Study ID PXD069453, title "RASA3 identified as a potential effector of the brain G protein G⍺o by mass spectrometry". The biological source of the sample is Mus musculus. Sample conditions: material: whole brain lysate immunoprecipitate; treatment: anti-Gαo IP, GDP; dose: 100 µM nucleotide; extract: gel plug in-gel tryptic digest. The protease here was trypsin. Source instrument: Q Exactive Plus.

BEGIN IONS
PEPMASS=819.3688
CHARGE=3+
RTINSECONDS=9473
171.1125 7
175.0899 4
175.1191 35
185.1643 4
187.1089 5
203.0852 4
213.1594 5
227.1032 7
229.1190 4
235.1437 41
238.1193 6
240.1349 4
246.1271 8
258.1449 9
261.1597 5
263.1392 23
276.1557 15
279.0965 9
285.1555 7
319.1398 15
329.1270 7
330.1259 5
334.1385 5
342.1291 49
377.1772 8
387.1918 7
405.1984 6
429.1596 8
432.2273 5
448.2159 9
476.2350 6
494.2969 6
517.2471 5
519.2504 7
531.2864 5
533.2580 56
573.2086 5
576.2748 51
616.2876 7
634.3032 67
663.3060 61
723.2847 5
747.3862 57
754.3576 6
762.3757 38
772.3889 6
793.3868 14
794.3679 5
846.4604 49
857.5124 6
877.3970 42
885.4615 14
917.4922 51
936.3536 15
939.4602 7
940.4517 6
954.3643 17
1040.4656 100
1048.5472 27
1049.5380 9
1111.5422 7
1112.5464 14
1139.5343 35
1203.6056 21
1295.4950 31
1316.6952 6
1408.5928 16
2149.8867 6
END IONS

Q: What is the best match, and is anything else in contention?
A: YVEDTDGSSPEDLMAVLTGAEEK
Confidence: confident
Competing matches: nothing close

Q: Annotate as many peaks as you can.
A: y_2 276.1557 | y_3 405.1984 | y_4 476.2350 | y_5 533.2580 | y_6 634.3032 | y_7 747.3862 | y_8 846.4604 | y_9 917.4922 | y_10 1048.5472 | b_2 263.1392 | b_6 723.2847 | b_9 954.3643 | b_12 1295.4950 | b_13 1408.5928 | y_2-H2O 258.1449 | y_3-H2O 387.1918 | y_6-H2O 616.2876 | b_9-H2O 936.3536 | a_2 235.1437 | int AV 171.1125 | int MA-CO 175.0899 | int VL-CO 185.1643 | int MA 203.0852 | int VL 213.1594 | int PE 227.1032 | int VE 229.1190 | int PED 342.1291 | int SPED 429.1596

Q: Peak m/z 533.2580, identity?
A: For m/z 533.2580, the assignment is y_5: the last 5 residues (GAEEK), charge 1+.

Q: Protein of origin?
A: Reticulon-3 (Rtn3, Q9ES97), residues 589 to 611.

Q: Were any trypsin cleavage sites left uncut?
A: Zero.